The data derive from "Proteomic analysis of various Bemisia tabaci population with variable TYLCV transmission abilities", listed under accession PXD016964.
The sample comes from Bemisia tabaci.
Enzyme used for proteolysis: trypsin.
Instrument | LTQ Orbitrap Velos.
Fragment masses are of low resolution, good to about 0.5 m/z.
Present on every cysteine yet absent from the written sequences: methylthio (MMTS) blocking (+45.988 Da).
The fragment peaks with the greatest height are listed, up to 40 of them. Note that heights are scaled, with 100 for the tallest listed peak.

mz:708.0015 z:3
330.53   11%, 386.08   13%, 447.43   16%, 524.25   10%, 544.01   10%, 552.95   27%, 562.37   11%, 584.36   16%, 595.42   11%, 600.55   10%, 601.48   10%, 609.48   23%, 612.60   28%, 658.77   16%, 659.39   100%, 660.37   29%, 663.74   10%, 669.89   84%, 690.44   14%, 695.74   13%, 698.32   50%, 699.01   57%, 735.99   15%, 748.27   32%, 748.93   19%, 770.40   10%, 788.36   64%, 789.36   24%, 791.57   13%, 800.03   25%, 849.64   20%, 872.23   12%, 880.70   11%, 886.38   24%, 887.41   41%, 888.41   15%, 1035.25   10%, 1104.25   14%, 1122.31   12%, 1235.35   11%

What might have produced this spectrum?
DGDHVQGYYSLVEPDGSKR
ID confidence: 99%

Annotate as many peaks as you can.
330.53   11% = y6++, 386.08   13% = unassigned, 447.43   16% = y4, 524.25   10% = b5, 544.01   10% = unassigned, 552.95   27% = b10-H2O++, 562.37   11% = y5, 584.36   16% = unassigned, 595.42   11% = unassigned, 600.55   10% = unassigned, 601.48   10% = unassigned, 609.48   23% = b11-H2O++, 612.60   28% = y16+++, 658.77   16% = b12-H2O++, 659.39   100% = y6, 660.37   29% = y6 isotope, 663.74   10% = unassigned, 669.89   84% = y18+++, 690.44   14% = unassigned, 695.74   13% = unassigned, 698.32   50% = y12-H2O++, 699.01   57% = unassigned, 735.99   15% = y13++, 748.27   32% = unassigned, 748.93   19% = unassigned, 770.40   10% = y7-H2O, 788.36   64% = y7, 789.36   24% = y7 isotope, 791.57   13% = unassigned, 800.03   25% = y14++, 849.64   20% = y15++, 872.23   12% = b8, 880.70   11% = unassigned, 886.38   24% = unassigned, 887.41   41% = y8, 888.41   15% = y8 isotope, 1035.25   10% = b9, 1104.25   14% = unassigned, 1122.31   12% = b10, 1235.35   11% = b11